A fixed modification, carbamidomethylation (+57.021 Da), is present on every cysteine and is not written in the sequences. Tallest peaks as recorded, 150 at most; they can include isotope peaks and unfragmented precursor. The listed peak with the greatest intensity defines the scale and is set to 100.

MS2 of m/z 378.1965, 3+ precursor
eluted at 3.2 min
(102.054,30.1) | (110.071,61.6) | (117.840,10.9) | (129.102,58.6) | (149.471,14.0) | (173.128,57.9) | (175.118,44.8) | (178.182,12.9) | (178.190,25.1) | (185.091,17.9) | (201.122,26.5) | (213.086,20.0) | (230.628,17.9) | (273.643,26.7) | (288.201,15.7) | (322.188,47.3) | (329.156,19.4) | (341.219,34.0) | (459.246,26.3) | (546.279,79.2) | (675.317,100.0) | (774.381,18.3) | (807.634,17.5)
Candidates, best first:
  KETVESHFR [99%]
Mods: none
Formula: C49H77N15O16
Precursor mass error: +0.4 ppm
Matched intensity: 69%
Bonds covered: 6 of 8
Observed mass: 1131.568 Da
Order not fixed by the main ion series: K1-T3
What each peak is: 102.054 imm E, 110.071 imm H, 173.128 internal-TV-CO, 175.118 y1, 201.122 internal-TV, 273.643 y4++, 322.188 y2, 329.156 b6-NH3++, 459.246 y3, 546.279 y4, 675.317 y5, 774.381 y6

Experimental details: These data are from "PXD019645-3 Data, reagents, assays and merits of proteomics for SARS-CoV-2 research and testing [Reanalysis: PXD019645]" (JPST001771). The sample: material: cells. The sample was digested using trypsin. Measured on Orbitrap Fusion Lumos.